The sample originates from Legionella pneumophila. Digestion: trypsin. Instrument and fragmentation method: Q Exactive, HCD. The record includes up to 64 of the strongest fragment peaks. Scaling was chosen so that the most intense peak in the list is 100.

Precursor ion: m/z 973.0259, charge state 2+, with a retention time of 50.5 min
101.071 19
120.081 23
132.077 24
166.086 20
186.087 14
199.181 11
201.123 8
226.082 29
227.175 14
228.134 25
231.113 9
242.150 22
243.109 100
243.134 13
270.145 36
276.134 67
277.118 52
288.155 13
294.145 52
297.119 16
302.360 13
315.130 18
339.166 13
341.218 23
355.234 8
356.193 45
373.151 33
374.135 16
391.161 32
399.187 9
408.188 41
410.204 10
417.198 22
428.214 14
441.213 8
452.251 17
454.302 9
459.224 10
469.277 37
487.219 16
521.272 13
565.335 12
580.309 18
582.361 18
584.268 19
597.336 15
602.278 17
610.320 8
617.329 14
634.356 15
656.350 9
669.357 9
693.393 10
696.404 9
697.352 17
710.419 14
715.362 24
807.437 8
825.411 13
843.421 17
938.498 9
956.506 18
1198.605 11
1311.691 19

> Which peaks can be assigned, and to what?
166.086: y(1) +F, 294.145: y(2) +Q, 408.188: y(3) +N, 521.272: y(4) +L, 634.356: y(5) +L, 288.155: b(3) +SSI, 417.198: b(4) +E, 602.278: b(6) +GQ, 715.362: b(7) +L, 843.421: b(8) +Q, 956.506: b(9) +I, 1198.605: b(11) +QN, 1311.691: b(12) +I, 276.134: y(2)-H2O, 277.118: y(2)-NH3, 391.161: y(3)-NH3, 617.329: y(5)-NH3, 270.145: b(3)-H2O, 399.187: b(4)-H2O, 584.268: b(6)-H2O, 697.352: b(7)-H2O, 825.411: b(8)-H2O, 938.498: b(9)-H2O, 297.119: internal EGQ-H2O, 315.130: internal EGQ, 341.218: internal NIL, 355.234: internal LQI, 356.193: internal IQN, 428.214: internal IEGQ, 454.302: internal NILL, 469.277: internal IQNI, 101.071: Imm-Q, 120.081: Imm-F

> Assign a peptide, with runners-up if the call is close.
SSIEGQLQIQNILLNQF, probability 0.99

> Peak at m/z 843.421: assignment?
That's b(8) at m/z 843.421, in other words the first 8 residues (SSIEGQLQ), charge 1+.

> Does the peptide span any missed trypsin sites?
No, none.